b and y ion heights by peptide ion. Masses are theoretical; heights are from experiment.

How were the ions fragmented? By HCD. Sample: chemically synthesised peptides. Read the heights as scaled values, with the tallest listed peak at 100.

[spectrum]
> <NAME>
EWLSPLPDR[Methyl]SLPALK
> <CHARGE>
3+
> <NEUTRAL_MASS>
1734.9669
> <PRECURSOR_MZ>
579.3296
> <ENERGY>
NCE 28
#m/z,Relative,assignment
147.1128,5,y1
260.1969,3,y2
316.1292,9,b2
399.7634,1,y7++
428.2867,7,y4
429.2133,1,b3
505.8033,17,y9++
562.3453,7,y10++
610.8717,100,y11++
654.3877,88,y12++
710.9297,49,y13++
798.5196,2,y7
803.9694,1,y14++
1010.5993,8,y9

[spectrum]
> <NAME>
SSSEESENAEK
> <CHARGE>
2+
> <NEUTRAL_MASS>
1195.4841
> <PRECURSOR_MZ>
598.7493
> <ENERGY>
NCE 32
#m/z,Relative,assignment
147.1128,16,y1
175.0713,38,b2
262.1034,4,b3
276.1554,12,y2
347.1925,15,y3
391.1460,2,b4
461.2354,18,y4
590.2780,21,y5
677.3101,85,y6
806.3527,100,y7
935.3953,44,y8
1022.4272,75,y9

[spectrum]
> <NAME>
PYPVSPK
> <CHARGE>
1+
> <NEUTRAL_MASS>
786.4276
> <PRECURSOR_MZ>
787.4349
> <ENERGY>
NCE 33
#m/z,Relative,assignment
147.1128,6,y1
244.1656,28,y2
261.1234,32,b2
331.1976,44,y3
358.1761,11,b3
430.2660,3,y4
457.2445,9,b4
527.3188,100,y5
544.2766,23,b5
690.3821,11,y6

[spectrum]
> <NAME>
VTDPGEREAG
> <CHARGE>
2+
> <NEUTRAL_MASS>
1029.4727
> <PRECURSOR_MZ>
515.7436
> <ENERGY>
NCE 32
#m/z,Relative,assignment
201.1234,11,b2
316.1503,4,b3
358.1721,32,y7++
415.6856,4,y8++
432.2201,3,y4
561.2627,3,y5
618.2842,12,y6
715.3369,100,y7
830.3639,20,y8
931.4116,11,y9

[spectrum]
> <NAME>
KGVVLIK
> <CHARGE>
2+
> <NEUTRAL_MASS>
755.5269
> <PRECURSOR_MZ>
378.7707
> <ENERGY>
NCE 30
#m/z,Relative,assignment
147.1128,100,y1
186.1237,15,b2
260.1969,49,y2
285.1921,12,b3
373.2809,19,y3
384.2605,21,b4
472.3493,13,y4
497.3446,54,b5
571.4178,10,y5
610.4286,12,b6
628.4392,78,y6

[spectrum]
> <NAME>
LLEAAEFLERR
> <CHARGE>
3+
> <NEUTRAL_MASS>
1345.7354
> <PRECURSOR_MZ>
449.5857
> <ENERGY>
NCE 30
#m/z,Relative,assignment
175.1190,6,y1
227.1754,8,b2
331.2201,7,y2
360.7112,6,y5++
425.2325,2,y6++
460.7511,6,y7++
496.2696,27,y8++
560.7909,100,y9++
617.3329,41,y10++

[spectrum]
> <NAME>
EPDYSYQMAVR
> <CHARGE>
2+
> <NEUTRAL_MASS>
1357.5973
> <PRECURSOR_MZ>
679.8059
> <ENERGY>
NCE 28
#m/z,Relative,assignment
175.1190,22,y1
274.1874,12,y2
345.2245,25,y3
384.1971,2,y6++
476.2650,30,y4
505.1929,2,b4
509.2448,3,y8++
604.3235,51,y5
615.2846,10,y10++
767.3868,67,y6
854.4189,100,y7
1017.4822,13,y8
1132.5092,16,y9

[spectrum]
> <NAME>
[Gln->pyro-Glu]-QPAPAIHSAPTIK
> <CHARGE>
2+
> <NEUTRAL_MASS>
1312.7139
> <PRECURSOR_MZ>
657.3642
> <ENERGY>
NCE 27
#m/z,Relative,assignment
147.1128,58,y1
209.0921,4,b2
260.1969,24,y2
361.2445,6,y3
377.1819,24,b4
428.7192,2,b9++
433.7584,6,y8++
448.2191,77,b5
458.2973,49,y4
469.2769,2,y9++
477.2456,3,b10++
517.8033,100,y10++
527.7695,5,b11++
529.3344,17,y5
553.3218,32,y11++
561.3031,17,b6
616.3665,50,y6
698.3621,30,b7
753.4254,89,y7
785.3940,13,b8
856.4312,38,b9
866.5094,23,y8
937.5466,6,y9
953.4839,2,b10
1034.5994,5,y10
1054.5316,26,b11
1105.6365,4,y11
1167.6157,20,b12

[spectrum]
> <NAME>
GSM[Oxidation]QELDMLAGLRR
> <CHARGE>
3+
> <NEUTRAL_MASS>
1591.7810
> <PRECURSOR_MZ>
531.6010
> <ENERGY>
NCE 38
#m/z,Relative,assignment
145.0608,12,b2
175.1190,48,y1
251.1664,3,y4++
286.6850,8,y5++
292.0962,4,b3
331.2201,2,y2
343.2270,11,y6++
408.7473,100,y7++
444.3041,2,y3
466.2607,43,y8++
501.3256,11,y4
522.8028,73,y9++
572.3627,14,y5
587.3240,64,y10++
651.3533,62,y11++
685.4468,6,y6
724.8710,6,y12++
816.4872,5,y7
931.5142,4,y8
1044.5983,1,y9

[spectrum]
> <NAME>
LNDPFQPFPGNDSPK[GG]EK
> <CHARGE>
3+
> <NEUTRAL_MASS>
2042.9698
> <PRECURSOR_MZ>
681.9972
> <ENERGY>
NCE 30
#m/z,Relative,assignment
147.1128,4,y1
228.1343,13,b2
308.1767,1,y4++
343.1612,15,b3
440.2140,9,b4
466.2276,2,y7++
518.2933,5,y3
543.2647,95,y9++
587.2824,20,b5
615.3461,38,y4
616.7990,7,y10++
665.3253,19,y11++
702.3781,29,y5
715.3409,60,b6
729.3546,2,y12++
812.3937,8,b7
817.4050,14,y6
851.4152,10,y14++
908.9286,2,y15++
931.4479,11,y7
959.4622,6,b8
988.4694,19,y8
1085.5222,100,y9
1232.5906,3,y10
1329.6433,14,y11

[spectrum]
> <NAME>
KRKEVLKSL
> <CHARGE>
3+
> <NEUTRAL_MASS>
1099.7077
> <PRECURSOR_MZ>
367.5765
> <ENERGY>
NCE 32
#m/z,Relative,assignment
132.1019,94,y1
219.1339,44,y2
285.2033,39,b2
321.2083,11,b5++
347.2289,67,y3
377.7503,61,b6++
413.2983,11,b3
441.7978,56,b7++
460.3130,28,y4
485.3138,22,b8++
542.3409,28,b4
641.4093,33,b5
754.4934,100,b6

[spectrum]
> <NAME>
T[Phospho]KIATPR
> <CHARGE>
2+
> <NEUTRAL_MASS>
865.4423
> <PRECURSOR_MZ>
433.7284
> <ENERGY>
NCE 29
#m/z,Relative,assignment
175.1190,9,y1
272.1717,4,y2
343.2214,7,y6++
373.2194,9,y3
444.2565,89,y4
557.3406,100,y5
685.4355,14,y6

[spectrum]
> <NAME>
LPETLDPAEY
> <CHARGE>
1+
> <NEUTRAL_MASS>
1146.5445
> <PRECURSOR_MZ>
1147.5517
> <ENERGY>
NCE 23
#m/z,Relative,assignment
340.1867,1,b3
441.2344,5,b4
479.2137,23,y4
554.3184,11,b5
594.2406,10,y5
669.3454,100,b6
707.3246,2,y6
766.3981,1,b7
808.3723,5,y7
837.4352,12,b8
937.4149,2,y8
966.4778,35,b9
1034.4677,5,y9

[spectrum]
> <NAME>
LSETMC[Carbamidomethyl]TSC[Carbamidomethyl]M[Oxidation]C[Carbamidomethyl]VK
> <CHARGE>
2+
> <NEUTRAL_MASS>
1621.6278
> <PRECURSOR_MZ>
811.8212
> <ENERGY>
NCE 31
#m/z,Relative,assignment
147.1128,18,y1
201.1234,26,b2
246.1812,6,y2
330.1660,9,b3
406.2119,18,y3
431.2137,24,b4
531.1978,16,y8++
553.2473,12,y4
562.2542,6,b5
596.7180,8,y9++
647.2419,5,y10++
711.7631,2,y11++
713.2779,21,y5
722.2848,2,b6
755.2792,2,y12++
800.3099,53,y6
901.3576,70,y7
1061.3883,100,y8
1192.4287,45,y9
1293.4764,32,y10
1422.5190,7,y11
1509.5510,5,y12